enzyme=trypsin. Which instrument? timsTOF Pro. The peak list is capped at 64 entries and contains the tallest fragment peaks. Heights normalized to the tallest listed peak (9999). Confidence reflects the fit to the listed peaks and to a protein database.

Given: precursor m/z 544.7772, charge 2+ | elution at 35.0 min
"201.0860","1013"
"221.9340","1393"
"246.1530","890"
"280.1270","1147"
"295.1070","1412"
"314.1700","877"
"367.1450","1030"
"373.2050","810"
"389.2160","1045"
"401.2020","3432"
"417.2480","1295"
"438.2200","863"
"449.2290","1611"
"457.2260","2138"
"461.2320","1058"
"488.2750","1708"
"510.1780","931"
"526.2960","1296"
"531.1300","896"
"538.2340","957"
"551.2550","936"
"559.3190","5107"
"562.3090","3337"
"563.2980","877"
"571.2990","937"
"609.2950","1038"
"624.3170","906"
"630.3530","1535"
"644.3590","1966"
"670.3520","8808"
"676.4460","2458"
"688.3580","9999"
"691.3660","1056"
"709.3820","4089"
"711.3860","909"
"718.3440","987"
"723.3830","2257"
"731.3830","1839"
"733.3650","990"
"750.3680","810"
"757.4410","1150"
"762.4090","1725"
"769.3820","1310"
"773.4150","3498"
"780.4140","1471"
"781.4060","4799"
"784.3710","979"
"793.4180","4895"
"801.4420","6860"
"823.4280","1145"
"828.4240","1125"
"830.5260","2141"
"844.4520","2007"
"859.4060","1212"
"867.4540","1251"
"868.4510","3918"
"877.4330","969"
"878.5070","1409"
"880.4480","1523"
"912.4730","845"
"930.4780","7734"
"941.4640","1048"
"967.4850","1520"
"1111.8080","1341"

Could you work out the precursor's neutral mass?
With 1.00728 as the proton mass, (m/z − 1.00728) × 2 = 1087.540 Da.

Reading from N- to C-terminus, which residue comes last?
It is arginine (R).

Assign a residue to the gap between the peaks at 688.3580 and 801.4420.
Gap: 113.0840 | Match: leucine or isoleucine (L/I) | Residue mass: 113.0841

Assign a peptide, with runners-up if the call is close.
ASELEAELAR - high

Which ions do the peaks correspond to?
688.36 -> y6; 670.35 -> y6-18; 930.48 -> y8; 801.44 -> y7; 559.32 -> y5; 401.20 -> b4; 457.23 -> y8-17^2; 488.28 -> y4; 246.15 -> y2; 314.17 -> int(LEA); 912.47 -> y8-18; 373.21 -> a4

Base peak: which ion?
m/z 688.3580 is assigned as y6, that is, the last 6 residues (EAELAR), charge 1+.

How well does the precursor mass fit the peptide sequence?
The m/z calculates to 544.7828, so the error is -10.2 ppm.